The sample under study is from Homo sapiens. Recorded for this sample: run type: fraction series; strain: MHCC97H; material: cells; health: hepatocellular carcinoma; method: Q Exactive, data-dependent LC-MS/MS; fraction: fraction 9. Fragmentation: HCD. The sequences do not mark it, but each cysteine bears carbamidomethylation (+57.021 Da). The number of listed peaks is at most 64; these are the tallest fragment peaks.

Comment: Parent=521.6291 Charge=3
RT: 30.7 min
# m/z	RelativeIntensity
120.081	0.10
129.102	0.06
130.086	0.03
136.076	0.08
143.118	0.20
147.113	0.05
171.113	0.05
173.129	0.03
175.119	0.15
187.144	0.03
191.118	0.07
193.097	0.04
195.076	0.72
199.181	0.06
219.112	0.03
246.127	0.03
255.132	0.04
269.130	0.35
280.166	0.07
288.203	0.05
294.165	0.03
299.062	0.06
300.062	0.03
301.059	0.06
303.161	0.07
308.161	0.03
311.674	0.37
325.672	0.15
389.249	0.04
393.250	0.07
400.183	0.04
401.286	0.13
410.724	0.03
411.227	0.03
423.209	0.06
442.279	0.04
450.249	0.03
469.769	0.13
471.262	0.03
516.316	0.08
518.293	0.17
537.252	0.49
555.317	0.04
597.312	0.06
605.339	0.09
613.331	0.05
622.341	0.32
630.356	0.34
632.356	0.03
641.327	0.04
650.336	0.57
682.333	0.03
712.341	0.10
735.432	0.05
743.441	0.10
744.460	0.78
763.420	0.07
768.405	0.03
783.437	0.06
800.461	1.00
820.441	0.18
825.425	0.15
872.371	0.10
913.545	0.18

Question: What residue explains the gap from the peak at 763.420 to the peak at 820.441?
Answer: Gap: 57.021 | Match: glycine (G) | Residue mass: 57.021

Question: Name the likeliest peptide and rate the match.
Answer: RHENIIGINDIIR
Certainty: very high, 99%

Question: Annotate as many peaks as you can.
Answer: 175.119 is y1, 288.203 is y2, 401.286 is y3, 516.316 is y4, 630.356 is y5, 743.441 is y6, 800.461 is y7, 913.545 is y8, 294.165 is b2, 423.209 is b3, 537.252 is b4, 269.130 is b4^2+, 650.336 is b5, 325.672 is b5^2+, 763.420 is b6, 820.441 is b7, 410.724 is b7^2+, 613.331 is y5-NH3, 783.437 is y7-NH3, 622.341 is a5, 143.118 is internal IG-CO, 171.113 is internal IG, 400.183 is internal GIND

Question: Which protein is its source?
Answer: Mitogen-activated protein kinase 1 (MAPK1, P28482), residues 79 to 91.